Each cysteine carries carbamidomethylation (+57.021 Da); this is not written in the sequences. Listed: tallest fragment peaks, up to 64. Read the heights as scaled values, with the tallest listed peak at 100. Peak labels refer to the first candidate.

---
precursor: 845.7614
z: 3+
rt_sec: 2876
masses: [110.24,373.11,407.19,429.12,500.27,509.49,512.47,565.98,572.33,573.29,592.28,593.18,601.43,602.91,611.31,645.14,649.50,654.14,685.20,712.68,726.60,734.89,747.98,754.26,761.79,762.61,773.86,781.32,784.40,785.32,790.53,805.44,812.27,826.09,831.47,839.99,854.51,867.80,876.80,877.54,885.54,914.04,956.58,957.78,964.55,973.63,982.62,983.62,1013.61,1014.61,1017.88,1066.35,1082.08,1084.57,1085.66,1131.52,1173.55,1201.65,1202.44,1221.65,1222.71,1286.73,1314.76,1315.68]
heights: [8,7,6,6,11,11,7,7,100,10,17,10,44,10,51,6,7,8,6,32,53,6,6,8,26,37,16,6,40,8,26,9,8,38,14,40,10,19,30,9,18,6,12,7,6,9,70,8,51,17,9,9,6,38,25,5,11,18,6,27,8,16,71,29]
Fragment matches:
* 572.33 = y6
* 784.40 = y8 +PD
* 885.54 = y9 +T
* 956.58 = y10 +A
* 1013.61 = y11 +G
* 1084.57 = y12 +A
* 1221.65 = y13 +H
* 611.31 = y13^2
* 1017.88 = y21^2
* 1082.08 = y22^2 +Q
* 773.86 = y23^3 +R
* 812.27 = y24^3 +D
* 373.11 = b3 +TDR
* 509.49 = b9^2
* 565.98 = b10^2 +L
* 1201.65 = b11 +A
* 601.43 = b11^2
* 1314.76 = b12 +I
* 726.60 = b13^2 +H
* 761.79 = b14^2 +A
* 790.53 = b15^2 +G
* 826.09 = b16^2 +A
* 876.80 = b17^2 +T
* 982.62 = b19^2 +PD
* 973.63 = b19-H2O^2
* 867.80 = y18^2 or b17-H2O^2
* 839.99 = p-H2O^3
* 110.24 = Imm-H
* 573.29 = y6 iso1
* 957.78 = y10 iso1
* 1014.61 = y11 iso1
* 1085.66 = y12 iso1
* 1222.71 = y13 iso1
* 1315.68 = b12 iso1
Leading candidate: TDRQPGFNTLAIHAGATPDPATGAR
Match confidence: confident
Modified residues: none
Formula: C108H171N35O36
Theoretical neutral mass: 2534.2626 Da
Mass error: -0.1 ppm
Bonds covered: 14 of 24
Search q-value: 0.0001
Protein: O-acetylhomoserine aminocarboxypropyltransferase (KEC54_14375, A0AAX3W9S2)
Organism: Methylorubrum extorquens

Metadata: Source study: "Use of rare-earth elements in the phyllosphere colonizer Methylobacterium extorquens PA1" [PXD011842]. Organism of origin: Methylorubrum extorquens PA1. The sample: strain: PA1; material: bacterial cells; setting: in planta (Arabidopsis thaliana phyllosphere). Protease used: trypsin. Instrument used: Orbitrap Fusion. Fragmentation used: HCD. MS2 resolution: low (0.5 m/z tolerance).